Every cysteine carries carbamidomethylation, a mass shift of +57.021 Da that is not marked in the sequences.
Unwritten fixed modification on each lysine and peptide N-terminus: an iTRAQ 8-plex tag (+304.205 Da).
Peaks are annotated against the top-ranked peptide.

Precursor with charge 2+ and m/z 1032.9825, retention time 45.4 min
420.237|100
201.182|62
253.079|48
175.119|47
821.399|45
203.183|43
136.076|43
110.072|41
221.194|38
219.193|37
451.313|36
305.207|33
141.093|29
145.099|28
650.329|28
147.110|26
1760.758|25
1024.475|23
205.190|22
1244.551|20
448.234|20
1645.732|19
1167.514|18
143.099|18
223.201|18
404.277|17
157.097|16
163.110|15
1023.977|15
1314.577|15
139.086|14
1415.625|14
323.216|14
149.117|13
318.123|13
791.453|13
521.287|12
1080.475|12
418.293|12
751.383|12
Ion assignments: y1 at 175.119; y2-NH3 at 318.123; b1 at 420.237; y3 at 448.234; b2 at 521.287; b3 at 650.329; b4 at 751.383; y6 at 821.399; precursor-H2O++ at 1023.977; precursor-NH3++ at 1024.475; y9 at 1080.475; y10 at 1167.514; b9 at 1244.551; y11 at 1314.577; y12 at 1415.625; y14 at 1645.732
ID: DTETFSGSDLMELCR 99%
Formula: C78[13C]7H137N22[15N]O32S2; Calculated mass: 2063.9447 Da; Share of listed intensity explained: 39%; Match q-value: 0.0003; Precursor neutral mass: 2063.950 Da

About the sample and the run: The sample material stems from Penaeus vannamei. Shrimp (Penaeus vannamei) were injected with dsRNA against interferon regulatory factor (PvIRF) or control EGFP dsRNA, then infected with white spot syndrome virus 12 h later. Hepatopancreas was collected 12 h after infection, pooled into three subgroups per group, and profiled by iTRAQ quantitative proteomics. Sample conditions: material: hepatopancreas; treatment: white spot syndrome virus infection; time: 12 h post infection. Cleavage enzyme: trypsin. Acquisition instrument: Q Exactive HF.